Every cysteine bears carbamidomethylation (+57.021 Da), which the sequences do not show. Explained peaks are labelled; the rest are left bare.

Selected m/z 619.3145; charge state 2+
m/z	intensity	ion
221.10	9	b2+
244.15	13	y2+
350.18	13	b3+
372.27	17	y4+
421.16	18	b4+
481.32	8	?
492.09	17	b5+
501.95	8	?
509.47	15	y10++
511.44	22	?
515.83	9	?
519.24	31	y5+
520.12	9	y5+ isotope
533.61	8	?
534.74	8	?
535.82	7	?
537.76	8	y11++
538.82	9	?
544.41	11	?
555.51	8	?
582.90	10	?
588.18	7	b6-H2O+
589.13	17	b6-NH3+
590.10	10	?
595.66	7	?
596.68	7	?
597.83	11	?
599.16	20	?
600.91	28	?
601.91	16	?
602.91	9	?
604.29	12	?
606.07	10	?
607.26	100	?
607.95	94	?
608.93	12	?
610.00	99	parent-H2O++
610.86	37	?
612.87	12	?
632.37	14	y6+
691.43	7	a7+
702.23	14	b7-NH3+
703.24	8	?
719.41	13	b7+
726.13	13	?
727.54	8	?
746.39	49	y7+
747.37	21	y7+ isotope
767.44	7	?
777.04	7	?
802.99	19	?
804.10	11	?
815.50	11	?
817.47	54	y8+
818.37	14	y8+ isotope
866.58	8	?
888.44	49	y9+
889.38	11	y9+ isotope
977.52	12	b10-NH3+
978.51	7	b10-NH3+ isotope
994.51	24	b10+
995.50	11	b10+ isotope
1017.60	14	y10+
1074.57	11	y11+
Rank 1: YGEAANIFGAPK
Probability: 99%
Precursor error: +0.5 ppm
Bond coverage: 9 of 11
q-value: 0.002
Precursor neutral mass: 1236.614 Da
Cleavage: one end was not made by the enzyme
Stretches of unproven order: G9-A10, P11-K12

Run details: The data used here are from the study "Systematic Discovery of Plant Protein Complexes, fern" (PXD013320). The biological material was derived from Ceratopteris richardii. Recorded for this sample: run type: fraction series; material: frond extract; extract: native extract, size exclusion chromatography. Protease for the digest: trypsin. Mass spectrometer used: Orbitrap Fusion. Fragment tolerance: 0.5 m/z.